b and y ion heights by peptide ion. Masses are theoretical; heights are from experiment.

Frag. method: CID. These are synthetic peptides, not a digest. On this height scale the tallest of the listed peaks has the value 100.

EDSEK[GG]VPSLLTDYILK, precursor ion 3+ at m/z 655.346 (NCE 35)
245.077 1 b2
260.197 4 y2
373.281 1 y3
376.713 1 y6 2+
401.682 2 b6 2+
433.255 7 y7 2+
450.209 1 b7 2+
489.797 4 y8 2+
533.313 1 y9 2+
536.344 10 y4
550.267 9 b9 2+
581.840 100 y10 2+
606.809 8 b10 2+
631.374 12 y11 2+
703.289 4 b5
752.419 59 y6
796.378 1 b13 2+
802.358 31 b6
860.480 10 y14 2+
865.503 28 y7
978.587 4 y8
1065.619 3 y9
1099.527 2 b9
1162.672 8 y10

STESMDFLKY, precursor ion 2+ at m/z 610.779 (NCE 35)
182.081 22 y1
189.087 7 b2
310.176 67 y2
318.130 4 b3
405.162 5 b4
423.260 16 y3
516.739 12 y8 2+
520.242 24 b9 2+
536.202 9 b5
567.263 4 y9 2+
570.329 18 y4
651.229 17 b6
685.356 25 y5
798.297 12 b7
816.396 14 y6
903.428 36 y7
911.382 94 b8
1032.471 41 y8
1039.476 100 b9

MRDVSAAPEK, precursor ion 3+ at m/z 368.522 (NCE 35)
144.578 2 b2 2+
147.113 16 y1
187.108 29 y3 2+
202.092 3 b3 2+
222.626 31 y4 2+
251.626 16 b4 2+
258.145 40 y5 2+
276.155 7 y2
288.149 5 b2
295.142 84 b5 2+
301.661 45 y6 2+
330.660 86 b6 2+
351.195 98 y7 2+
373.208 53 y3
403.176 16 b3
414.705 9 b8 2+
444.245 76 y4
479.227 36 b9 2+
486.759 16 y9 2+
502.244 100 b4
515.282 76 y5
589.276 24 b5
602.314 21 y6
660.313 24 b6
731.350 9 b7

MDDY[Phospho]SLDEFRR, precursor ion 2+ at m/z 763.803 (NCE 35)
331.220 4 y2
362.102 5 b3
418.225 8 y6 2+
461.741 7 y7 2+
478.288 11 y3
583.255 41 y8 2+
605.131 7 b4
607.331 42 y4
640.769 100 y9 2+
676.747 3 b10 2+
692.163 5 b5
698.282 13 y10 2+
722.358 15 y5
805.247 3 b6
835.442 2 y6
920.274 24 b7
922.474 6 y7
1049.317 2 b8
1165.504 3 y8
1196.385 1 b9
1280.531 2 y9
1352.486 7 b10

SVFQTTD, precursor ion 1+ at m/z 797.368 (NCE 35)
334.176 7 b3
336.140 7 y3
462.235 31 b4
464.199 31 y4
563.282 100 b5
611.267 85 y5
664.330 80 b6